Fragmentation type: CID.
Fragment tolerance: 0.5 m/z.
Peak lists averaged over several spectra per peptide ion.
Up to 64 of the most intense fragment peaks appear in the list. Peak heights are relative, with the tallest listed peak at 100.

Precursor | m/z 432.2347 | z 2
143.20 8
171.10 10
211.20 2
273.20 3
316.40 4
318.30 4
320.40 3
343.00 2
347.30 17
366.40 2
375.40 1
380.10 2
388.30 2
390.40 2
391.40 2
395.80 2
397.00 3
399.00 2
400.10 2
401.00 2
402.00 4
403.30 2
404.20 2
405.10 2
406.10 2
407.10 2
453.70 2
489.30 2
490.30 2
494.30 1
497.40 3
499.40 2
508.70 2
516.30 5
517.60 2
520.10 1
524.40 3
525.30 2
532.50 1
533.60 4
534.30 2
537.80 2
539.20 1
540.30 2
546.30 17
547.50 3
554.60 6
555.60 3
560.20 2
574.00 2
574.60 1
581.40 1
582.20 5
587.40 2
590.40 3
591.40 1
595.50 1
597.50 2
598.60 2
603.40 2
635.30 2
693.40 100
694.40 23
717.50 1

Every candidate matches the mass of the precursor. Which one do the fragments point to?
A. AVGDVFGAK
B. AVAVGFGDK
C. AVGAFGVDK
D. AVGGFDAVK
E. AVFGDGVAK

E, i.e. AVFGDGVAK.

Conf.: 0.99
Peak labels:
ion	m/z
a2+	143.20
b2+	171.10
b3+	318.30
y7++	347.30
y6+	546.30
y7+	693.40
y7+ 13C	694.40